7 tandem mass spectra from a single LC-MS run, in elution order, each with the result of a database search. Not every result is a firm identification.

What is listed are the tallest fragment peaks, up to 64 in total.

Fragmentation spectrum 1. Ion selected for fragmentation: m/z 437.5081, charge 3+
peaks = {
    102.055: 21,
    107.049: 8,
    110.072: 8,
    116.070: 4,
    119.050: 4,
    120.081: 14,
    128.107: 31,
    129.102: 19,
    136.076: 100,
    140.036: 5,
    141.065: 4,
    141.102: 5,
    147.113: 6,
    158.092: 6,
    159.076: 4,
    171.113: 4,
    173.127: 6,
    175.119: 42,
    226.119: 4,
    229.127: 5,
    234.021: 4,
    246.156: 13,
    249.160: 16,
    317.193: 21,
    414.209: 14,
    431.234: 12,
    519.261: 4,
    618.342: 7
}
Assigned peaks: -
Likeliest peptide: unknown

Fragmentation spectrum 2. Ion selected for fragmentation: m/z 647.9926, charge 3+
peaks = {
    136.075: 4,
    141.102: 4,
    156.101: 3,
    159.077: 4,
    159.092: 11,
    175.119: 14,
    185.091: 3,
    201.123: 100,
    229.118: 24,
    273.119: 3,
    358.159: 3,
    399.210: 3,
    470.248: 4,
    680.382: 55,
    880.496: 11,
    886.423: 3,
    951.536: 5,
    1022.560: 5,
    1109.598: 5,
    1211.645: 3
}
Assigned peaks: -
Likeliest peptide: not identified
Seems to contain ions of: DIETTGNTSAASIPLASHR, charge 3, m/z 647.66; its peaks: 175.12 y1, 229.12 b2, 358.16 b3, 399.21 y3, 470.25 y4, 680.38 y6, 880.50 y8, 951.54 y9

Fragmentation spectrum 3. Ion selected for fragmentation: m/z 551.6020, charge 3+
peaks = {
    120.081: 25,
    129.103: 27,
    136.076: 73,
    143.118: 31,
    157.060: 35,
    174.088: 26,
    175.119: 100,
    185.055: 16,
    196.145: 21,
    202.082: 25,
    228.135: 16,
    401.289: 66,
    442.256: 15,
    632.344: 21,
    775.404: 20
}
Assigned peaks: 136.08 immonium Y, 174.09 a2, 175.12 y1, 185.06 b2-NH3, 202.08 b2, 401.29 y3, 775.40 y7
Likeliest peptide: NSEYDLRGDSDLLR
Match probability: 65%

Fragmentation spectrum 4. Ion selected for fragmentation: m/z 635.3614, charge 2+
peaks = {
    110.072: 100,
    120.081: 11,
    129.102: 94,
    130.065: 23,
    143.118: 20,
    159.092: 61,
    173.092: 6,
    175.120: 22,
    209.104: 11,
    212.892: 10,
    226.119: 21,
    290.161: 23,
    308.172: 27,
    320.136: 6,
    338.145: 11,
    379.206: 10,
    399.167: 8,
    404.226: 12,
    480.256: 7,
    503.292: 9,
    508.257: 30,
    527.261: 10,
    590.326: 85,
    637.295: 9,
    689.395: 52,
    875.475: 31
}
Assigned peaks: -
Likeliest peptide: none found

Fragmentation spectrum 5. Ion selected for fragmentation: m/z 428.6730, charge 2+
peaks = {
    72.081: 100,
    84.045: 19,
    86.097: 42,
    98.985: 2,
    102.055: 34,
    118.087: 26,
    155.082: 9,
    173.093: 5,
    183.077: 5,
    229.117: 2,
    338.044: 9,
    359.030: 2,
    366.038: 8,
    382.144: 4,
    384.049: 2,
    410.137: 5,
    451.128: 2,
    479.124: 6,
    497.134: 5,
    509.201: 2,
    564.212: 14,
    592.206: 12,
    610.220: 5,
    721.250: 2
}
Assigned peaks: -
Likeliest peptide: unidentified

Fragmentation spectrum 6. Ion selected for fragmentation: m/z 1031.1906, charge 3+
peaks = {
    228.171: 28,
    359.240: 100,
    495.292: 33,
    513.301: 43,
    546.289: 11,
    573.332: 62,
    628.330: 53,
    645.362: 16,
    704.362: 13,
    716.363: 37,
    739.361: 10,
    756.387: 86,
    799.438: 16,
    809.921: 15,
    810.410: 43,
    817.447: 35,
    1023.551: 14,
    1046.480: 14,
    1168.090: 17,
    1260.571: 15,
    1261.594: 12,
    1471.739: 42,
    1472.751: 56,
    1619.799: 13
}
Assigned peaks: -
Likeliest peptide: no reliable match
Seems to contain ions of: VGVKEDQPGLGYLDPVTGDRTGFDVDIAR, charge 3, m/z 1030.52; its peaks: 359.24 y3, 513.30 b5, 573.33 y5, 628.33 b6, 756.39 b7, 1023.55 b10, 1471.74 b14

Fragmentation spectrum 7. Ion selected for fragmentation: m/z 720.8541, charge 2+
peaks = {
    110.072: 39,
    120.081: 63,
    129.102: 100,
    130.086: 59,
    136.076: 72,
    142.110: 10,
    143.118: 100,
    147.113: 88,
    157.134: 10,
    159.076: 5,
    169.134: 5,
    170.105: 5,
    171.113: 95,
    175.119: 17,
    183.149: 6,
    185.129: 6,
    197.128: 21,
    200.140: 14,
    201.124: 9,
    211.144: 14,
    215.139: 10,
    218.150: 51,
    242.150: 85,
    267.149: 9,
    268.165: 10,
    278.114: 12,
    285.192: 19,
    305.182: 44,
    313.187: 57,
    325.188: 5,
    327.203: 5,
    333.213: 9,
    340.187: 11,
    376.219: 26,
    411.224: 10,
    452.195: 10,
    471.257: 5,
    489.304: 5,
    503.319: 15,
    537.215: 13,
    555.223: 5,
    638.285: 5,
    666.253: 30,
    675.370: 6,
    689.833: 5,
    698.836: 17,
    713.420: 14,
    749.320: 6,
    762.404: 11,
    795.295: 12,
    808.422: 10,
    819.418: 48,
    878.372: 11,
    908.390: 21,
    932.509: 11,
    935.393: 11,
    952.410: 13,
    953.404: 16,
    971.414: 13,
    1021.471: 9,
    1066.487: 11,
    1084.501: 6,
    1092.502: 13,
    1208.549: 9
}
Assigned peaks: -
Likeliest peptide: unknown

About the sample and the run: The sample analysed here came from Microbacterium sp. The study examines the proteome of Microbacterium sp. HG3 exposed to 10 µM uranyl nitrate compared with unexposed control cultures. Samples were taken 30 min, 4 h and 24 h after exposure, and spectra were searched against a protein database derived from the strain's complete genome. The sample: strain: HG3. Proteolysis was carried out with trypsin. Acquired on Q Exactive HF.